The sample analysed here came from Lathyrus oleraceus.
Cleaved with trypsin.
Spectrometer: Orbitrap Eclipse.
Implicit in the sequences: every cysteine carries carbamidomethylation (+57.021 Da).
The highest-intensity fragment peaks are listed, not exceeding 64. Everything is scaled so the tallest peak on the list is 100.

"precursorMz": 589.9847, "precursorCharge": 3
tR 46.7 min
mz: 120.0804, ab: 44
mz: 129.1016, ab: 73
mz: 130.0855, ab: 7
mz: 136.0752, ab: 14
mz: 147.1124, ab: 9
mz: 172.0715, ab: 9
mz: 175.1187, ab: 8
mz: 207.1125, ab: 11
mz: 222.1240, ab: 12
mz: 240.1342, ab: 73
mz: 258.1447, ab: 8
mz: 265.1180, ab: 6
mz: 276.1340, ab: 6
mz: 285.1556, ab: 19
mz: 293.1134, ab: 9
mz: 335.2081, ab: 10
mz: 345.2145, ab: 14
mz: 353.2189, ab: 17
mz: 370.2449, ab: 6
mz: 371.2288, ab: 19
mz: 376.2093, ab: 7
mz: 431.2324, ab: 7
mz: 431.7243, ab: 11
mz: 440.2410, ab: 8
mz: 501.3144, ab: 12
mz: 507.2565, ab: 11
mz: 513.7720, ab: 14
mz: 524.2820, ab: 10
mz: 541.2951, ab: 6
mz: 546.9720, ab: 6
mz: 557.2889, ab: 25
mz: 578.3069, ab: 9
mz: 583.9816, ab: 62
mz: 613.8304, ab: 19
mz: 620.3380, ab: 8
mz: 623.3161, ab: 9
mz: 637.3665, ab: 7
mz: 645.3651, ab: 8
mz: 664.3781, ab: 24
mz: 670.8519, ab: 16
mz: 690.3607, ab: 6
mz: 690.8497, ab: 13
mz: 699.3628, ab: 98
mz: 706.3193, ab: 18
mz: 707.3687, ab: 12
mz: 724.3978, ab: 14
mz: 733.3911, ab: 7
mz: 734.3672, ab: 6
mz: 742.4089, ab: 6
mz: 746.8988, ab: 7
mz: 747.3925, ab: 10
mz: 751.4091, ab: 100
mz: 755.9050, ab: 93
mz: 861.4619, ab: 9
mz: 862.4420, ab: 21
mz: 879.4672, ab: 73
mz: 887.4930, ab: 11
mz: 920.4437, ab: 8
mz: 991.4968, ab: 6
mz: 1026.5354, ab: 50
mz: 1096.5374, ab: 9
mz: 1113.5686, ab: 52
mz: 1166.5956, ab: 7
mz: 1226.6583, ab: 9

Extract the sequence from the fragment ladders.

The precursor, m/z 589.9847 with charge state 3+, has neutral mass 1766.932 Da.

y ions, from the C-terminus, starting at water plus a proton (19.018):
y1 147.1124: +128.0946 = K
y3 345.2145: +198.1021 = a gap consistent with P + T
y4 501.3144: +156.0999 = R
y5 664.3781: +163.0637 = Y
y6 751.4091: +87.0310 = S
y7 879.4672: +128.0581 = Q
y8 1026.5354: +147.0682 = F
y9 1113.5686: +87.0332 = S
y10 1226.6583: +113.0897 = L/I
Last y -> MH+ (whole peptide): 541.28 = a stretch of undetermined residues

b ions in order from the N-terminus, measured from a proton (1.007):
b2 258.1447: +257.1374 = a gap consistent with E + K, or R + T
b3 371.2288: +113.0841 = L/I
b? 742.4089: +371.1801 = a stretch of undetermined residues

Between the cleavages of b 371.2288 and y 1226.6583, by the precursor mass: 171.06 = a gap consistent with G + N

The steps fix [257.1374 Da]L[171.06 Da]LSFQSYR[198.1021 Da]K, where a mass stands for residues that they leave open. L = Leu or Ile.

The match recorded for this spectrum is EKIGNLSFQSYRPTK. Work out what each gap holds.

257.1374: EK, 257.138 by calculation
171.06: GN, 171.064 by calculation
198.1021: PT, 198.100 by calculation
Peptide mass: 1766.932 Da (calculated).

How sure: 0.99
Ions assigned: 751.4091: y6+; 699.3628: y12++; 755.9050: y13++; 240.1342: b2-H2O+; 129.1016: y1-H2O+; 879.4672: y7+; 583.9816: prec-H2O+++; 1113.5686: y9+; 1026.5354: y8+; 120.0804: immonium F; 557.2889: y9++; 664.3781: y5+; 862.4420: y7-NH3+; 285.1556: int IGN; 613.8304: y10++; 371.2288: b3+; 353.2189: b3-H2O+; 670.8519: y11++; 513.7720: y8++; 136.0752: immonium Y; 345.2145: y3+; 724.3978: b7-H2O+; 690.8497: y12-NH3++; 501.3144: y4+; 431.7243: y7-NH3++; 524.2820: b5-H2O+; 747.3925: y13-NH3++; 861.4619: y7-H2O+; 147.1124: y1+; 1226.6583: y10+; 172.0715: int GN; 1096.5374: y9-NH3+; 258.1447: b2+; 440.2410: y7++; 431.2324: y7-H2O++; 637.3665: b6-H2O+; 746.8988: y13-H2O++; 130.0855: y1-NH3+; 376.2093: y6++; 690.3607: y12-H2O++; 742.4089: b7+; 276.1340: int FQ; 546.9720: y14+++